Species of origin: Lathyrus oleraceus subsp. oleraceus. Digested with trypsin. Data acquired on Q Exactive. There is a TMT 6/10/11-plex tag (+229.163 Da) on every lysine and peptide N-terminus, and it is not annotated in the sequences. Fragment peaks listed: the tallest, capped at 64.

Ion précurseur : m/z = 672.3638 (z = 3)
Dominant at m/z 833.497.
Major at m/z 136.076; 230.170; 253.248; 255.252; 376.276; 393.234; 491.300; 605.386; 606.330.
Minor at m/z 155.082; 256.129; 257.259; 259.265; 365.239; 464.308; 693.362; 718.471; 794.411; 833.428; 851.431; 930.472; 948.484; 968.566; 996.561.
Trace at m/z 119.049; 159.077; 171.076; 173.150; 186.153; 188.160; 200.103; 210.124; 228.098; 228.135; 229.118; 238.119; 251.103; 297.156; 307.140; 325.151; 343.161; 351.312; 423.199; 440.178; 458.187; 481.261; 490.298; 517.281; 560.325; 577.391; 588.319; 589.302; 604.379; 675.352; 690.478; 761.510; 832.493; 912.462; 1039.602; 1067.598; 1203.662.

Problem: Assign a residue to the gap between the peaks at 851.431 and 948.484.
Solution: Spacing 97.053 -> proline (P), residue mass 97.053.

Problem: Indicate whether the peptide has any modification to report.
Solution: Yes. Modification(s): deamidation on N12.

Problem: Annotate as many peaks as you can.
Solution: b5 (833.497), y2 (491.300), b3 (605.386), imm. Y (136.076), y1 (376.276), tag ion (230.170), b1 (393.234), y3 (606.330), y4 (693.362), y7 (948.484), b4 (718.471), int. PG (155.082), y6 (851.431), b6 (996.561), a1 (365.239), a2 (464.308), a6 (968.566), y7-H2O (930.472), y6-H2O (833.428), y5 (794.411), int. PGT (256.129), a3 (577.391), int. PGT-H2O (238.119), b7 (1067.598), y4-H2O (675.352), int. PGTSN[Deamidated] (458.187), int. LD (229.118), int. GT (159.077), b9-H2O (1203.662), int. PGTS (343.161), y3-NH3 (589.302), a4 (690.478), y3-H2O (588.319), a7 (1039.602)

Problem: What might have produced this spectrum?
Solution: YVLLDYAPGTSN[Deamidated]DK (99%)

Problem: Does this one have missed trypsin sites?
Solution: No.

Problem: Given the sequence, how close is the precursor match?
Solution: Calc. m/z 672.3628, error +1.5 ppm.

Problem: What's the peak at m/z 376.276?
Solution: The ion y1 gives the peak at m/z 376.276; it corresponds to the last residue (K), charge 1+.

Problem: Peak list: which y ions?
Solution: y1, y2, y3, y4, y5, y6 and y7.